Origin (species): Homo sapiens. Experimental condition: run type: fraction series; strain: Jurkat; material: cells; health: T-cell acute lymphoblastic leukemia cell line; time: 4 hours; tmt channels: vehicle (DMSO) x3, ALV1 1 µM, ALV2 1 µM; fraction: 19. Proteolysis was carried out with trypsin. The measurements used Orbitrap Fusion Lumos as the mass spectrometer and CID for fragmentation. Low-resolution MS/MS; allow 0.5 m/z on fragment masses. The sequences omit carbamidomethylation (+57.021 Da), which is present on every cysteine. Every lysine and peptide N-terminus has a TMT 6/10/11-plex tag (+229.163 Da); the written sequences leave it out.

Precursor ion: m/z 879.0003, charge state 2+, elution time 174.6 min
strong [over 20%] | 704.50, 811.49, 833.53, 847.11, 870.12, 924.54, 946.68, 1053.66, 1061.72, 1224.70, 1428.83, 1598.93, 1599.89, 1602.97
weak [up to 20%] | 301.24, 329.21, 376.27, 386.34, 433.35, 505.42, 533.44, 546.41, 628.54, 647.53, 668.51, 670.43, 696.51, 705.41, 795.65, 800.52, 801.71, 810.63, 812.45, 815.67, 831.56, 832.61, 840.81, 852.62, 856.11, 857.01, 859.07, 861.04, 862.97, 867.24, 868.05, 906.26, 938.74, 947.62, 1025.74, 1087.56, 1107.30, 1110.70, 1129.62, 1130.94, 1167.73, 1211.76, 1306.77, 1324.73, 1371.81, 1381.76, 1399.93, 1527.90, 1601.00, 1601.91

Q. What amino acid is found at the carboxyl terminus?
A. That is lysine (K).

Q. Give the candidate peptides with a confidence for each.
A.
1. VGFYDIEGTLGK (0.99)

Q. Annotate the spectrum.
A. b5+ (811.49), y7+ (946.68), y5+ (704.50), y11+ (1428.83), b7+ (1053.66), y6+ (833.53), y9+ (1224.70), parent-H2O++ (870.12), y8+ (1061.72), b6+ (924.54), b3+ (533.44), y2+ (433.35), b10+ (1324.73), b4+ (696.51), b9+ (1211.76), a3+ (505.42), b2+ (386.34), y3+ (546.41), y1+ (376.27), b11+ (1381.76), y4+ (647.53), b10-H2O+ (1306.77), y5+ isotope (705.41), b5+ isotope (812.45), y10+ (1371.81), b1+ (329.21), a4+ (668.51), a1+ (301.24), y7+ isotope (947.62), b8+ (1110.70)